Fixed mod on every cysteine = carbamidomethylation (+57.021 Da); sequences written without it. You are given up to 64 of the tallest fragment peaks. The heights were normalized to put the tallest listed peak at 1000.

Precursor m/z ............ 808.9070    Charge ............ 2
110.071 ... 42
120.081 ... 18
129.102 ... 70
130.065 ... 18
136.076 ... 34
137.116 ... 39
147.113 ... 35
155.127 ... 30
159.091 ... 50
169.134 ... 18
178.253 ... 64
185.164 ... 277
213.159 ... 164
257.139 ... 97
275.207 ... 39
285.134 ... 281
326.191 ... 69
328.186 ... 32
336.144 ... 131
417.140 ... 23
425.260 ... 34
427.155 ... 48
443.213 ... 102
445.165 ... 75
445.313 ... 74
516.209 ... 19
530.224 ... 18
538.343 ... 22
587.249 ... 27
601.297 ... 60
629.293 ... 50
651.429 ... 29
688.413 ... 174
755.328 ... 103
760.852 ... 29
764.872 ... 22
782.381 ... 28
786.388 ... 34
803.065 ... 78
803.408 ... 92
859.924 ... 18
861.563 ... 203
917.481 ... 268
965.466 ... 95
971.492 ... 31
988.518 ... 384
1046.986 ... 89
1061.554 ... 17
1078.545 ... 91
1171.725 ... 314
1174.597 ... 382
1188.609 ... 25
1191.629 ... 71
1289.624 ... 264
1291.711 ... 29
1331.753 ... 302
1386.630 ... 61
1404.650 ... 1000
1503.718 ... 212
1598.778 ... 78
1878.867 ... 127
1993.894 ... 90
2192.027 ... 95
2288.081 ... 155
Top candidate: IVDDWANDGWGLKK (0.99)
Modified residues: none; Monoisotopic mass: 1615.7995 Da; Mass error: -0.0 ppm; Bonds covered: 10 of 13; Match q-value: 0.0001; From protein: Calnexin (CANX, P27824); Location: 446-459; Protein's organism: Homo sapiens; Measured neutral mass: 1615.799 Da; Order not fixed by the main ion series: N7-D8, G9-W10, G11-L12
Annotated peaks: y1-H2O = 129.102; y1 = 147.113; imm W = 159.091; a2 = 185.164; b2 = 213.159; y2 = 275.207; b3 = 328.186; int DDW = 417.140; b4 = 443.213; y4 = 445.313; int VDDW = 516.209; a5 = 601.297; b5 = 629.293; y6 = 688.413; y8 = 917.481; y9-NH3 = 971.492; y9 = 988.518; y10 = 1174.597; y11 = 1289.624; y12-H2O = 1386.630; y12 = 1404.650; y13 = 1503.718

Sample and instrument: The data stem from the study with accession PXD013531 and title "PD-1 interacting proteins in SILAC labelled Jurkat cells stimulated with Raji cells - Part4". Sample origin: Homo sapiens. Sample conditions: strain: Jurkat T cells with heavy-labelled Raji B cells; material: PD-1-OST affinity-purified complexes from cell lysate; extract: Strep-Tactin affinity purification. The proteins were cleaved with trypsin. The measurements were made on Orbitrap Fusion Lumos. Fragments with a clear isotope pattern were recalculated as singly charged ions.